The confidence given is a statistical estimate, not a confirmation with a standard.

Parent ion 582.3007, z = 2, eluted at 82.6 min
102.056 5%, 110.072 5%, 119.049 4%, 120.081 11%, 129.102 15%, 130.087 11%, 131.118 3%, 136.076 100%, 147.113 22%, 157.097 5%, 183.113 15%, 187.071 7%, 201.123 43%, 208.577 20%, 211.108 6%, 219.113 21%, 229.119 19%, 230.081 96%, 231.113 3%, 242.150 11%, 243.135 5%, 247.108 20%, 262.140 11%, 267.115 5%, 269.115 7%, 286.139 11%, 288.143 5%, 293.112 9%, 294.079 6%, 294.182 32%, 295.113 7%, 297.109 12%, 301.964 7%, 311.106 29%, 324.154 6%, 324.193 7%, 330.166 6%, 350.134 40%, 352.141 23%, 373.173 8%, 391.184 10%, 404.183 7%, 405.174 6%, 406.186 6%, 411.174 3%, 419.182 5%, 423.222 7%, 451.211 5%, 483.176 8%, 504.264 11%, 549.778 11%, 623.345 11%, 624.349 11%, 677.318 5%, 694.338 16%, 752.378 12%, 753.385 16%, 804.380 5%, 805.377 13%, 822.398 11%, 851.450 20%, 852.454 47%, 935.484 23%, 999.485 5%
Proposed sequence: EVLQW[+3.9949]LEDK 0.90
Modified residues: oxidation to kynurenine on W5
Molecular formula: C52H82N12O18
Calculated monoisotopic mass: 1162.5870 Da
Matched intensity: 25%
Residues the ladder does not order: E1-V2
Matched peaks: 102.056 is a1, 129.102 is y1-H2O, 130.087 is y1-NH3, 147.113 is y1, 201.123 is a2, 211.108 is b2-H2O, 229.119 is b2, 262.140 is y2, 324.193 is b3-H2O, 373.173 is y3-H2O, 391.184 is y3, 504.264 is y4, 677.318 is y5-NH3, 694.338 is y5, 805.377 is y6-NH3, 822.398 is y6, 935.484 is y7, 999.485 is b8-H2O

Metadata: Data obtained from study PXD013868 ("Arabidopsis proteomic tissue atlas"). Organism(s): Arabidopsis thaliana. Sample details: strain: Columbia-0; genotype: wild type. Digestion enzyme: trypsin. Note that the data were acquired on Q Exactive HF with HCD fragmentation.